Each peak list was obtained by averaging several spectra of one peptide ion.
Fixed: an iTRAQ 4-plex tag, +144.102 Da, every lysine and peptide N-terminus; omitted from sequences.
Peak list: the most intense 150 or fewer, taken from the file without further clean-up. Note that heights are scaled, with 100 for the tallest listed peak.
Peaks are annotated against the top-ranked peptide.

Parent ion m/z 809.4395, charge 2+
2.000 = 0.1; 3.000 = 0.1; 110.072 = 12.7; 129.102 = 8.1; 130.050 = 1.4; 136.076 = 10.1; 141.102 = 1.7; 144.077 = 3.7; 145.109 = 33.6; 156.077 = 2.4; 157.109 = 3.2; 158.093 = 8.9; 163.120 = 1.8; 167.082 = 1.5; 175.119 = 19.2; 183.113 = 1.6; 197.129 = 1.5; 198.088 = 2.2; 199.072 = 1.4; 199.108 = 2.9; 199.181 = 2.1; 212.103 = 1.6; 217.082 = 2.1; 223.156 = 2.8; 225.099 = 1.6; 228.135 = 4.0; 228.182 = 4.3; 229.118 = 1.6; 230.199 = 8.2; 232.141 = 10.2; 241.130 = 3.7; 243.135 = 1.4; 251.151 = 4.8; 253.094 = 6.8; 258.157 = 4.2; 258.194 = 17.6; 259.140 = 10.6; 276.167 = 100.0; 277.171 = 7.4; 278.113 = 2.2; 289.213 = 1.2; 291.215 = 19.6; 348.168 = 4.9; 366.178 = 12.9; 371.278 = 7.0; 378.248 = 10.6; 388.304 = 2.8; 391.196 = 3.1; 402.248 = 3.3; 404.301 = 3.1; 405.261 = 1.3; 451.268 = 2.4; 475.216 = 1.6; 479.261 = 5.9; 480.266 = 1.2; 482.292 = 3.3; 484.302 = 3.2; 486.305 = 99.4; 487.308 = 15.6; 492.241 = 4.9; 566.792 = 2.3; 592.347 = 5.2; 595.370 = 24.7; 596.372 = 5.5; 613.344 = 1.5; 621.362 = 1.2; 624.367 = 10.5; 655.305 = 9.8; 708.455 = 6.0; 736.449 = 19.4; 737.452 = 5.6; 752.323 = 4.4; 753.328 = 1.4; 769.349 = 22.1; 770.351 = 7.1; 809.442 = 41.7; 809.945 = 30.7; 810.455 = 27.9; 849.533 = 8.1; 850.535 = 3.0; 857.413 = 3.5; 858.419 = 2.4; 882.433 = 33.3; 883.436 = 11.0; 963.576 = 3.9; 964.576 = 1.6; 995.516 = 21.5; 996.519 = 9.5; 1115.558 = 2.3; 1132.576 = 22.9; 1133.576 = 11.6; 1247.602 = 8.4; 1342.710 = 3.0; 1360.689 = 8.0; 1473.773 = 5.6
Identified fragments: [(110.072, "imm. H"), (136.076, "imm. Y"), (145.109, "tag ion"), (157.109, "y1-H2O"), (158.093, "y1-NH3"), (175.119, "y1"), (199.072, "internal TD-H2O"), (217.082, "internal TD"), (223.156, "internal HL-CO"), (225.099, "internal DH-CO"), (228.135, "internal IN"), (229.118, "internal ID"), (230.199, "a1"), (251.151, "internal HL"), (253.094, "internal DH"), (258.157, "y2-H2O"), (258.194, "b1"), (259.140, "y2-NH3"), (276.167, "y2"), (277.171, "y2 13C"), (278.113, "internal NY"), (366.178, "internal IDH"), (371.278, "b2"), (391.196, "y3"), (475.216, "y4-NH3"), (479.261, "internal IDHL"), (480.266, "internal IDHL 13C"), (482.292, "b7++"), (486.305, "b3"), (487.308, "b3 13C"), (492.241, "y4"), (566.792, "y9++"), (655.305, "y5"), (708.455, "a5"), (736.449, "b5"), (737.452, "b5 13C"), (752.323, "y6-NH3"), (753.328, "y6-NH3 13C"), (769.349, "y6"), (770.351, "y6 13C"), (809.442, "p++"), (809.945, "p++ 13C"), (810.455, "p++ 13C2"), (849.533, "b6"), (850.535, "b6 13C"), (882.433, "y7"), (883.436, "y7 13C"), (963.576, "b7"), (964.576, "b7 13C"), (995.516, "y8"), (996.519, "y8 13C"), (1115.558, "y9-NH3"), (1132.576, "y9"), (1133.576, "y9 13C"), (1247.602, "y10"), (1342.710, "b10"), (1360.689, "y11")]
Top candidate: IIDHLINYTDTR
Est. probability: 99%
Modified residues: only the fixed ones; Formula: C69[13C]3H116N19[15N]O22; Theoretical neutral mass: 1616.8644 Da; Explained intensity: 82%; Cleavages seen: 11 of 11

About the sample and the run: Species of origin: Plasmodium falciparum. The method of fragmentation was HCD.